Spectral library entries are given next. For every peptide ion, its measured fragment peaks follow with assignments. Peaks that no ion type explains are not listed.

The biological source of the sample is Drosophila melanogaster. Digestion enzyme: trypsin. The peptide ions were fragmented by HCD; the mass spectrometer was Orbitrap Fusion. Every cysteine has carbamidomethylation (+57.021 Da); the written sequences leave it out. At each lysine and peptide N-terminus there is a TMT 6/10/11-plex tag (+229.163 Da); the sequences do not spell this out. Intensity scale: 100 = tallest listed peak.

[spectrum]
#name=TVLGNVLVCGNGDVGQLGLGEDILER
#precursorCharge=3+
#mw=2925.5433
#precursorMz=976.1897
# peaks
- 133.043  14 (immonium C(cam))
- 143.118  5 (int LG-CO)
- 158.092  4 (y1-NH3)
- 171.113  3 (int LG)
- 172.072  8 (int GN)
- 175.119  33 (y1)
- 186.087  9 (int GQ)
- 213.159  3 (int VL)
- 218.059  5 (int CG)
- 230.169  10 (cleaved tag)
- 243.134  4 (int LE)
- 260.106  7 (int VC)
- 285.156  5 (int LGN)
- 287.098  4 (int NGD)
- 302.098  5 (int GED)
- 304.161  7 (y2)
- 331.217  8 (b1)
- 332.102  7 (int CGN)
- 389.124  5 (int CGNG)
- 415.183  5 (int LGED)
- 417.245  13 (y3)
- 430.286  20 (b2)
- 530.330  37 (y4)
- 543.371  20 (b3)
- 600.391  19 (b4)
- 645.355  11 (y5)
- 686.439  12 (a5)
- 714.434  94 (b5)
- 774.395  5 (y6)
- 785.507  17 (a6)
- 813.503  100 (b6)
- 831.420  36 (y7)
- 898.593  3 (a7)
- 926.586  74 (b7)
- 944.508  13 (y8)
- 983.512  3 (y9-H2O)
- 984.501  3 (y9-NH3)
- 1001.525  50 (y9)
- 1025.655  43 (b8)
- 1114.609  25 (y10)
- 1185.685  5 (b9)
- 1186.681  6 (b9 isotope)
- 1225.650  4 (y11-NH3)
- 1242.669  5 (y11)
- 1282.672  3 (y12-NH3)
- 1299.687  38 (y12)
- 1398.756  12 (y13)
- 1399.770  12 (y13 isotope)
- 1513.777  4 (y14)
- 1570.802  4 (y15)
- 1741.864  5 (y17)
- 1742.868  7 (y17 isotope)
- 1884.882  3 (y18-NH3)
- 1901.903  4 (y18)
ID confidence: very high, 99%

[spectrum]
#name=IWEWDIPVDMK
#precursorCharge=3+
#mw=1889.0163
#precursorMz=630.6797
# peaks
- 230.170  54 (cleaved tag)
- 343.255  34 (b1)
- 376.276  36 (y1)
- 622.343  69 (y3)
- 658.377  34 (b3)
- 959.482  100 (b5)
ID confidence: very high, 98%

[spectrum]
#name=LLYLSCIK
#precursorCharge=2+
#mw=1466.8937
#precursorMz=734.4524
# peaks
- 136.076  18 (immonium Y)
- 230.170  100 (cleaved tag)
- 315.258  11 (a1)
- 343.253  33 (b1)
- 376.276  20 (y1)
- 456.339  17 (b2)
- 619.400  13 (b3)
- 732.485  6 (b4)
- 736.421  12 (y4)
- 1012.569  11 (y6)
ID confidence: high, 95%